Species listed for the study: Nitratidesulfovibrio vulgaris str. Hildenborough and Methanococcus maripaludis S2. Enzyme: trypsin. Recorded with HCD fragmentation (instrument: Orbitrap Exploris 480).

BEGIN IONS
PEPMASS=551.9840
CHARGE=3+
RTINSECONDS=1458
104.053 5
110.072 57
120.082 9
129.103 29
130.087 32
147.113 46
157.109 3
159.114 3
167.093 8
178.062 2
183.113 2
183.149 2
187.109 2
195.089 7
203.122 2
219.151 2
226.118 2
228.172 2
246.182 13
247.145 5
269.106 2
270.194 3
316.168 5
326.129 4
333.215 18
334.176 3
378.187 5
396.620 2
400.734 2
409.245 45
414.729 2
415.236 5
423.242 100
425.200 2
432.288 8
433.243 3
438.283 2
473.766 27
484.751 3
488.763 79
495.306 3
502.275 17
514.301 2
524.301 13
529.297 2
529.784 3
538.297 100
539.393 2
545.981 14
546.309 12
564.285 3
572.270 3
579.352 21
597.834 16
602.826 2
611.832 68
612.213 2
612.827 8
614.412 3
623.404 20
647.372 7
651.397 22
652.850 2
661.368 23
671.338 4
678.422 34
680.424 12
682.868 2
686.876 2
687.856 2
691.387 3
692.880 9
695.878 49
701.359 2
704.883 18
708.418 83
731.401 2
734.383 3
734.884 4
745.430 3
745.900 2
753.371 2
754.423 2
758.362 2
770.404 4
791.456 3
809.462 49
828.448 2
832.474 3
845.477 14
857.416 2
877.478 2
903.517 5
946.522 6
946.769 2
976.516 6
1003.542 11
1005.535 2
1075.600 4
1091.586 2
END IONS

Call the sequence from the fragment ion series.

Precursor m/z 551.9840 at 3+ works out to 1652.930 Da neutral mass.

y series, read from the C-terminus, beginning at water plus a proton (19.018):
y1 147.113: +128.095 = K
y2 246.182: +99.069 = V
y3 333.215: +87.033 = S
y4 432.288: +99.073 = V
y5 579.352: +147.064 = F
y6 678.422: +99.070 = V
y7 809.462: +131.040 = M
y8 946.522: +137.060 = H
y9 1003.542: +57.020 = G
MH+ - last y ion: 650.40 = a gap, not read here

From a start of one proton (1.007), the b ions read from the N-terminal end:
b2 270.194: +269.187 = tentatively L/I + R, order unknown
b4 438.283: +168.089 = tentatively A + P, order unknown
b5 495.306: +57.023 = G
b 651.397: +156.091 = tentatively R, or G + V, order unknown
b 708.418: +57.021 = G
b 845.477: +137.059 = H
b 976.516: +131.039 = M

Combined: (269.187 Da)(168.089 Da)G(156.091 Da)GHMVFVSVK. These steps give only the mass of each gap.

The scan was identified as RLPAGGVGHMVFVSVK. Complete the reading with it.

RL weighs 269.185, for the gap of 269.187.
PA weighs 168.090, for the gap of 168.089.
GV weighs 156.090, for the gap of 156.091.
The peptide's calculated mass is 1652.918 Da.

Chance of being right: 0.99
What each peak is:
y1 147.113
y2 246.182
y3 333.215
y4 432.288
y5 579.352
y6 678.422
y7 809.462
y8 946.522
y8++ 473.766
y9 1003.542
y9++ 502.275
y14++ 692.880
b2 270.194
b4 438.283
b5 495.306
b7 651.397
b8 708.418
b9 845.477
b9++ 423.242
b10 976.516
b10++ 488.763
b11++ 538.297
b12++ 611.832
b13++ 661.368
b14++ 704.883
b15++ 754.423
y1-H2O 129.103
y1-NH3 130.087
y2-H2O 228.172
y7-H2O 791.456
b8-NH3 691.387
b9-NH3 828.448
b9-NH3++ 414.729
b11-H2O++ 529.297
b11-NH3++ 529.784
b12-H2O++ 602.826
b13-NH3++ 652.850
b14-H2O++ 695.878
b15-NH3++ 745.900
a7 623.404
a8 680.424
p-H2O+++ 545.981
p-NH3+++ 546.309
VS-CO internal 159.114
GH-CO internal 167.093
VS internal 187.109
GH internal 195.089
VF-CO internal 219.151
PAG internal 226.118
VF internal 247.145
HM internal 269.106
FVS-H2O internal 316.168
GHM internal 326.129
FVS internal 334.176
MVF internal 378.187
VGHM internal 425.200
VFVS internal 433.243
M immonium 104.053
H immonium 110.072
F immonium 120.082